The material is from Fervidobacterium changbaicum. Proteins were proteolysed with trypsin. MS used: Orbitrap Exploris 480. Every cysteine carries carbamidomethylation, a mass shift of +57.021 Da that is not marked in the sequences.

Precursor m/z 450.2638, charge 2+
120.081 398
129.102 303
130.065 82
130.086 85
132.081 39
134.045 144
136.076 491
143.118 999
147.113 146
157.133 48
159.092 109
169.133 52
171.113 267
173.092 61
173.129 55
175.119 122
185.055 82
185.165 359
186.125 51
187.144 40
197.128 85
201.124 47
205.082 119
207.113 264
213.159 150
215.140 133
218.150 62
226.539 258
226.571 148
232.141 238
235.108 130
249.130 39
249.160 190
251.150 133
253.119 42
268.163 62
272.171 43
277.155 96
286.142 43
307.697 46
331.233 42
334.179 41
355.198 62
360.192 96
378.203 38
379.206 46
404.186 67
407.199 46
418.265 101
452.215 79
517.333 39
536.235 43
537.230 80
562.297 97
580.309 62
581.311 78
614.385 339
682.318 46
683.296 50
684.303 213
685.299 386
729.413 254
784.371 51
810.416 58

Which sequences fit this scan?
GIDPVSALK, 0.98

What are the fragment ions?
143.12 [a2], 614.39 [y6], 129.10 [y1-H2O], 171.11 [b2], 729.41 [y7], 147.11 [y1], 418.27 [y4], 130.09 [y1-NH3], 355.20 [internal-PVSA], 201.12 [y4-NH3 2+], 307.70 [y6 2+], 286.14 [b3], 331.23 [y3], 517.33 [y5]

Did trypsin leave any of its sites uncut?
There are none.